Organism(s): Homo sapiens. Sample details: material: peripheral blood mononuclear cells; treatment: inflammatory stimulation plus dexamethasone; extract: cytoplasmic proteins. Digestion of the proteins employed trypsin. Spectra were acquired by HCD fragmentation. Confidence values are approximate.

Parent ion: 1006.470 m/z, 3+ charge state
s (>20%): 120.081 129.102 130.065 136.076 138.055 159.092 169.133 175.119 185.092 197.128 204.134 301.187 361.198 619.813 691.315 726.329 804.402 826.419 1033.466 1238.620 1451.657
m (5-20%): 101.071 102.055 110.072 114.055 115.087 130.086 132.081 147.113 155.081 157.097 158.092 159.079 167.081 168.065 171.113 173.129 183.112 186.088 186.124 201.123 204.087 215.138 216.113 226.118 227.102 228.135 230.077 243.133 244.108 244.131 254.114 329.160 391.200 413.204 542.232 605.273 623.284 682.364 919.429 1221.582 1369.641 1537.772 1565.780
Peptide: RPLWESGPTVDMPVPSSFNDISQDWR selected as M+1 (confidence 90%)
Modifications: none; Theoretical neutral mass: 3015.4185 Da; Share of listed intensity explained: 57%; Cleavages seen: 11 of 25; Source protein: Beta-glucuronidase (GUSB, P08236); Location: 66-91; Protein's organism: Homo sapiens; Order not fixed by the main ion series: R1-E5, S6-G7, P8-D11, P13-V14, P15-F18, S22-D24
Explained peaks: 101.071 imm. Q, 102.055 imm. E, 120.081 imm. F, 155.081 internal GP, 157.097 internal PS-CO, 158.092 y1-NH3, 159.092 imm. W, 167.081 internal PS-H2O, 169.133 internal PV-CO, 173.129 internal TV-CO, 175.119 y1, 183.112 internal TV-H2O, 185.092 internal PS, 197.128 internal PV, 201.123 internal TV, 230.077 internal ND, 361.198 y2, 413.204 internal PTVD, 619.813 b11++, 682.364 b5, 691.315 y5, 726.329 y12++, 804.402 y6, 826.419 b7, 919.429 y7, 1033.466 y8, 1221.582 b11-NH3, 1238.620 b11, 1369.641 b12, 1451.657 y12, 1565.780 b14